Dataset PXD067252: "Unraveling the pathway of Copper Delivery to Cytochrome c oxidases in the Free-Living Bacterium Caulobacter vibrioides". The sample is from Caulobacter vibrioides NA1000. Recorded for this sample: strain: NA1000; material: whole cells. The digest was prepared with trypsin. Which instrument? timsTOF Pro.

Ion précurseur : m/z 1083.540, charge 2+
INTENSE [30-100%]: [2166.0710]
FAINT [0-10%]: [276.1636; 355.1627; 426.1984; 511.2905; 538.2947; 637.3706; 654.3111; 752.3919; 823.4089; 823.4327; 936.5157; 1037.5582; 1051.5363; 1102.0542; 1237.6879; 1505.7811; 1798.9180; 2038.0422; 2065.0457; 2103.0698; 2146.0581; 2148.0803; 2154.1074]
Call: APADAIDM[Oxidation]QSLTLADVYVTR
Certainty: 0.99
Lower-ranked matches: none found
PTMs: oxidation on M8
Share of listed intensity explained: 82%
Bonds covered: 11 of 19
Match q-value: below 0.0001
From protein: ABC transporter, periplasmic component (CCNA_02275, A0A0H3C9E9)
Protein positions: 127-146
Precursor neutral mass: 2165.065 Da
Order not fixed by the main ion series: A1-D4, I6-D7, M8-Q9, S10-L11, Y17-V18, T19-R20
Explained peaks:
276.1636,y2
355.1627,b4
426.1984,b5
538.2947,y4
637.3706,y5
654.3111,b7
752.3919,y6
823.4327,y7
936.5157,y8
1037.5582,y9
1051.5363,p-CH4SO^2
1237.6879,y11
2166.0710,p